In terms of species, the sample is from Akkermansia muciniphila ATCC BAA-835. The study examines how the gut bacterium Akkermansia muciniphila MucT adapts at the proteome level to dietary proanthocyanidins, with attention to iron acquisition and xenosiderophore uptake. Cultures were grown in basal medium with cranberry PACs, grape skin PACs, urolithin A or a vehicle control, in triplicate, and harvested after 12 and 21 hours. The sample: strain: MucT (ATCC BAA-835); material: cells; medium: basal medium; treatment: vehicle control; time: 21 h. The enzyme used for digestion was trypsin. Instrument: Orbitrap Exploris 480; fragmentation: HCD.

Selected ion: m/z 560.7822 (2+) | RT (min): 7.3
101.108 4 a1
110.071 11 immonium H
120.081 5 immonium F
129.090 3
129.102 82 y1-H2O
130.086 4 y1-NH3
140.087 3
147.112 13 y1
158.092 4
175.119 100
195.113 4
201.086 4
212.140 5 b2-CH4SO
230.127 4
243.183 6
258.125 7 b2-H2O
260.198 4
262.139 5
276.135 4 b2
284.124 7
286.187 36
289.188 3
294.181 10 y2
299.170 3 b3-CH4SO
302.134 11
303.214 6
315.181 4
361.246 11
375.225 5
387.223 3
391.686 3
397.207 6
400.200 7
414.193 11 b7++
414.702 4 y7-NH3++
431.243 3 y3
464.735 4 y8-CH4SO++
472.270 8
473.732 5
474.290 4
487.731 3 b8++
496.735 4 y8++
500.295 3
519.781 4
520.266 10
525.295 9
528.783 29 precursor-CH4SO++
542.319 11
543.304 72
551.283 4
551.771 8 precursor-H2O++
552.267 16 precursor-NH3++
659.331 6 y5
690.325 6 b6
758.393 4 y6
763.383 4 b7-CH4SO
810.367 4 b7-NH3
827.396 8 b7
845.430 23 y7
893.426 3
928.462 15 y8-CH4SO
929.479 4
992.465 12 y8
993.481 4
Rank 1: KM(+15.99)SVNNHFK, high
Elemental formula: C48H77N15O14S
Precursor error: +0.3 ppm
Explained intensity: 45%
Protein match: Uncharacterized protein (Amuc_1656, B2UM31)
Location: 141-149
Observed mass: 1119.550 Da
Order taken from the database: none